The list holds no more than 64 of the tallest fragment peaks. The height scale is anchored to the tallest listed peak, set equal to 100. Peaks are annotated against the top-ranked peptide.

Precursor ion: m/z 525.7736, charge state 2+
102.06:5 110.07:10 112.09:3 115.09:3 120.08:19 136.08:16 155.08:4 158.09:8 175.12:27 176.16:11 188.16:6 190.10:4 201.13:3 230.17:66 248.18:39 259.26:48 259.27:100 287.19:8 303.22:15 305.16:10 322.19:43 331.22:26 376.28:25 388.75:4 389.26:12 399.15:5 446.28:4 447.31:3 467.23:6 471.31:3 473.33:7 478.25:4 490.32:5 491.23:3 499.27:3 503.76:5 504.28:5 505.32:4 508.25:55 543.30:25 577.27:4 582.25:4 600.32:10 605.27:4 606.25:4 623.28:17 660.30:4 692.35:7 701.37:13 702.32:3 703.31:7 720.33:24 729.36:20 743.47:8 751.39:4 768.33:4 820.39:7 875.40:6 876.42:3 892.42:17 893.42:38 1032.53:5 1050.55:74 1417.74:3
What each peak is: 175.12 = y1; 322.19 = y2; 508.25 = y4; 623.28 = y5; 720.33 = y6; 331.22 = b1; 543.30 = b3; 600.32 = b4; 729.36 = b5; 158.09 = y1-17; 305.16 = y2-17; 491.23 = y4-17; 605.27 = y5-18; 606.25 = y5-17; 702.32 = y6-18; 703.31 = y6-17; 303.22 = a1; 701.37 = a5; 1050.55 = precursor; 399.15 = int PDGE; 102.06 = immonium E; 112.09 = immonium R-17; 120.08 = immonium F; 230.17 = tag ion
Candidate: (+229.16)-TPDGEFR (prob. 99%)
Modified residues: a TMT 6/10/11-plex tag on the N-terminus
Chemical formula: C43[13C]4H72N11[15N]O15
Calculated mass: 1049.5345 Da
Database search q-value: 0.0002
From protein: Putative septation protein SpoVG (spoVG, P28015)
Species: Bacillus subtilis
Order taken from the database: none

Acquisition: The sample was sourced from Bacillus subtilis PY79. Experimental condition: strain: PY79; material: mature spores; extract: high pH reversed-phase peptide fraction; fraction: 1. The digestion used trypsin. The instrument was Orbitrap Fusion.